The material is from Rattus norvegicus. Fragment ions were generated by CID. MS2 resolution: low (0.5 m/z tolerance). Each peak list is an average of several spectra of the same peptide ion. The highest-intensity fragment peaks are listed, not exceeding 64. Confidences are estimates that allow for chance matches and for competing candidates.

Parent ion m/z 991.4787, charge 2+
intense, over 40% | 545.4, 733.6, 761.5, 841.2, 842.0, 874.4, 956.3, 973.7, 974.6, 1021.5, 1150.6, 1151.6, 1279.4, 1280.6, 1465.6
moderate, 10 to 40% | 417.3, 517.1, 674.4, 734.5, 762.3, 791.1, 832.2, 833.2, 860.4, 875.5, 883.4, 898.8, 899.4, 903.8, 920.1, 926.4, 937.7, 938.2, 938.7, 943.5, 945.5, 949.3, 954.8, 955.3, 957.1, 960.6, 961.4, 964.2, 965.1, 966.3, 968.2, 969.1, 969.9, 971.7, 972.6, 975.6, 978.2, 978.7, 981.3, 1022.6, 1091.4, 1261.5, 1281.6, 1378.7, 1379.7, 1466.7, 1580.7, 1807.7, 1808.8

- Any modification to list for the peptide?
  No modifications to list.

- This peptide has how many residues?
  A total of 16 residues.

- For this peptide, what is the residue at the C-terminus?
  That is arginine (R).

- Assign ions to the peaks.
  417.3 -> y3 +LER, 545.4 -> y4 +K, 674.4 -> y5 +E, 761.5 -> y6 +S, 874.4 -> y7 +L, 1021.5 -> y8 +F, 1150.6 -> y9 +E, 1279.4 -> y10 +E, 1378.7 -> y11 +V, 1465.6 -> y12 +S, 733.6 -> y12^2+, 1580.7 -> y13 +D, 791.1 -> y13^2+, 841.2 -> y14^2+ +T, 898.8 -> y15^2+ +N, 517.1 -> b4, 832.2 -> b7 +SVE, 961.4 -> b8 +E, 1807.7 -> b15, 943.5 -> b8-18, 1091.4 -> b9-17, 875.5 -> y7 isotope, 1022.6 -> y8 isotope, 1151.6 -> y9 isotope, 1280.6 -> y10 isotope, 1379.7 -> y11 isotope, 1466.7 -> y12 isotope, 1808.8 -> b15 isotope

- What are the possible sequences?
  1. WNTDSVEEFLSEKLER 0.99

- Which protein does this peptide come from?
  Selenoprotein F (Selenof, Q923V8), residues 146 to 161.

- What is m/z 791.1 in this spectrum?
  You are looking at y13^2+ at m/z 791.1, which corresponds to the last 13 residues (DSVEEFLSEKLER), charge 2+.

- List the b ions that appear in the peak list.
  b4, b7, b8 and b15.

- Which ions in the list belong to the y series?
  y3, y4, y5, y6, y7, y8, y9, y10, y11, y12, y13, y14 and y15.